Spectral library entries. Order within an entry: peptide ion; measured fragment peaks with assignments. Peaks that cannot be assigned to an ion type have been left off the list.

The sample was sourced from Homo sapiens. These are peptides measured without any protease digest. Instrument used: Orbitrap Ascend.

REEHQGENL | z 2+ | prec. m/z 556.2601
246.145 [0.110] "y2+"
340.657 [0.123] "b5++"
369.168 [0.108] "b6++"
415.191 [0.134] "b3+"
490.713 [0.656] "b8++"
547.258 [0.390] "parent-H2O++"
552.252 [0.492] "b4+"
680.313 [0.270] "b5+"
737.326 [0.124] "b6+"
866.371 [1.000] "b7+"
963.388 [0.238] "b8-NH3+"
Conf.: very strong, 99%

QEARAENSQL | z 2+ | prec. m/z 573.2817
216.098 [0.114] "SQ internal"
230.114 [0.077] "a2+"
242.150 [0.153] "y2-H2O+"
243.134 [0.229] "y2-NH3+"
330.166 [0.122] "y3-NH3+"
468.221 [0.151] "b4-NH3+"
539.259 [0.179] "b5-NH3+"
668.300 [0.497] "b6-NH3+"
685.325 [0.221] "b6+"
781.357 [0.167] "b7-H2O+"
782.343 [0.695] "b7-NH3+"
799.370 [0.411] "b7+"
858.408 [0.151] "a8+"
868.394 [0.730] "b8-H2O+"
869.377 [0.579] "b8-NH3+"
871.427 [0.098] "y8-NH3+"
886.403 [0.571] "b8+"
888.456 [0.317] "y8+"
996.452 [1.000] "b9-H2O+"
997.435 [0.454] "b9-NH3+"
1014.460 [0.551] "b9+"
Conf.: very strong, 99%